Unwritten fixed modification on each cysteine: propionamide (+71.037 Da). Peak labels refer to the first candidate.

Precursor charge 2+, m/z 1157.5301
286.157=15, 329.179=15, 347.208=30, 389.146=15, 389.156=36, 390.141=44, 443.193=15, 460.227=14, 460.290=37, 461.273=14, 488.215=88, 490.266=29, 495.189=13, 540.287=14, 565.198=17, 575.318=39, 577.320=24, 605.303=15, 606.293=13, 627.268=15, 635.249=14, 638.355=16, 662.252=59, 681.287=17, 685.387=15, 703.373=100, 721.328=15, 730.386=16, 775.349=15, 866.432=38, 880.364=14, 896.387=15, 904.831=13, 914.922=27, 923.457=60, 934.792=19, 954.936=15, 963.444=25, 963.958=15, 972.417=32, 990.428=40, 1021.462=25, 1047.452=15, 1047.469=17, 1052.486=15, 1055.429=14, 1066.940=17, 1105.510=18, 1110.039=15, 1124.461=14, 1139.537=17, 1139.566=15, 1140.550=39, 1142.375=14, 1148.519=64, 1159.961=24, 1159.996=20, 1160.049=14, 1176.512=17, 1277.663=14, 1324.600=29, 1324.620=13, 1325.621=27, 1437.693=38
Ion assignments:
m/z 347.208: y3 +ATR
m/z 460.290: y4 +L
m/z 575.318: y5 +D
m/z 703.373: y6 +Q
m/z 866.432: y7 +Y
m/z 923.457: y8 +G
m/z 1052.486: y9 +E
m/z 1139.537: y10 +S
m/z 1324.620: y12 +GQ
m/z 1437.693: y13 +L
m/z 963.444: y17^2+
m/z 389.146: b3 +SWD
m/z 488.215: b4 +V
m/z 662.252: b5 +C
m/z 990.428: b8 +SQL
m/z 1047.452: b9 +G
m/z 954.936: y17-NH3^2+
m/z 1105.510: y19-NH3^2+
m/z 972.417: b8-H2O
m/z 1148.519: prec-H2O^2+
m/z 390.141: internal CSQ
Best candidate: SWDVCSQLGQSEGYQDLATR
Posterior probability: 99%
Modifications: only the fixed ones
Monoisotopic mass: 2313.0332 Da
Explained intensity: 51%
Backbone bonds with an ion: 14 of 19
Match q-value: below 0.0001
From protein: NBAS subunit of NRZ tethering complex (NBAS, A2RRP1)
Taxon: Homo sapiens
Observed mass: 2313.046 Da

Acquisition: The sample was obtained from Homo sapiens. Conditions of this sample: material: cerebral cortex; clinical group: Alzheimer disease; extract: sarkosyl-insoluble fraction. The protein sample was treated with trypsin for digestion. Spectrometer: timsTOF Pro.